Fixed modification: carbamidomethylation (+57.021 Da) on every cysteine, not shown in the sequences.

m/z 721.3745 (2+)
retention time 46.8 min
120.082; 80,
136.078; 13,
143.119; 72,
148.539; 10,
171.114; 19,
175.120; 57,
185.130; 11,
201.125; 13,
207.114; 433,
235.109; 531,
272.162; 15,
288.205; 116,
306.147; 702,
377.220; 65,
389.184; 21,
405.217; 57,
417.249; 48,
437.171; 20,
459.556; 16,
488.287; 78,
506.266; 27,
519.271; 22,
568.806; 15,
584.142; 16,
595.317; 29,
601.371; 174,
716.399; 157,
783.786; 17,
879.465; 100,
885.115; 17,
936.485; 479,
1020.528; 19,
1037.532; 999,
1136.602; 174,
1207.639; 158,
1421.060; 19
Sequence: SFAVTGYDLAEIR 99%
Formula: C65H100N16O21
Calculated monoisotopic mass: 1440.7249 Da
Mass error: +6.6 ppm
Intensity explained: 97%
Species: Homo sapiens
Precursor neutral mass: 1440.734 Da
Order not fixed by the main ion series: S1-F2
Fragment annotation: 120.08 = imm(F); 136.08 = imm(Y); 143.12 = AV-CO internal; 171.11 = AV internal; 175.12 = y1; 185.13 = LA internal; 201.13 = VT internal; 207.11 = a2; 235.11 = b2; 272.16 = AVT internal; 288.21 = y2; 306.15 = b3; 377.22 = a4; 405.22 = b4; 417.25 = y3; 437.17 = TGYD internal; 488.29 = y4; 506.27 = b5; 519.27 = y9 2+; 568.81 = y10 2+; 595.32 = y11-H2O 2+; 601.37 = y5; 716.40 = y6; 879.47 = y7; 936.49 = y8; 1037.53 = y9; 1136.60 = y10; 1207.64 = y11

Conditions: The sample comes from Homo sapiens. Fragmentation: HCD.